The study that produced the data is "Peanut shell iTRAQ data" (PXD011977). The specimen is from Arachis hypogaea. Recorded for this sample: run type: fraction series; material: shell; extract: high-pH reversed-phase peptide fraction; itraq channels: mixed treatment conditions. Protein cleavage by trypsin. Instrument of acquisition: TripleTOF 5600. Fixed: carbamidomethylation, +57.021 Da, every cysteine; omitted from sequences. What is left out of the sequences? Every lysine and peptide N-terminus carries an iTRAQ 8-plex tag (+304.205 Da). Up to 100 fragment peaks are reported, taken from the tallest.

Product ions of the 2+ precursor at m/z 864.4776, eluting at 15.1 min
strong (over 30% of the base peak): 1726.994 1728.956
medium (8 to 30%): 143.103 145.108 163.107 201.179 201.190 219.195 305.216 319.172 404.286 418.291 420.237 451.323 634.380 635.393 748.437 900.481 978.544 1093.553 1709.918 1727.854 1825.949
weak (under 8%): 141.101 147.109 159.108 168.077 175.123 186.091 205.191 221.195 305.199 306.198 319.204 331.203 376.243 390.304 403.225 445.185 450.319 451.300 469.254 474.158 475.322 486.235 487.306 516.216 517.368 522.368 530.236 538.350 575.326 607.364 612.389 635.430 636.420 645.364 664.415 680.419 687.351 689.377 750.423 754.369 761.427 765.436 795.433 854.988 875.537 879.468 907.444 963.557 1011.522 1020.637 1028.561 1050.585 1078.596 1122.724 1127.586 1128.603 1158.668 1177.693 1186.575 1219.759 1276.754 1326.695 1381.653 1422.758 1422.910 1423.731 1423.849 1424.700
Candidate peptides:
* ISEMNVDPSK: 99%
Formula: C60[13C]14H126N18[15N]2O24S
Theoretical neutral mass: 1726.9385 Da
Mass error: +1.2 ppm
Matched intensity: 17%
Backbone bonds with an ion: 8 of 9
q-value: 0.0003
Observed mass: 1726.941 Da
Peaks accounted for: 451.323 [y1], 635.393 [y3], 1093.553 [b7], 418.291 [b1], 305.216 [cleaved tag], 634.380 [b3], 963.557 [y6], 750.423 [y4], 538.350 [y2], 879.468 [b5], 390.304 [a1]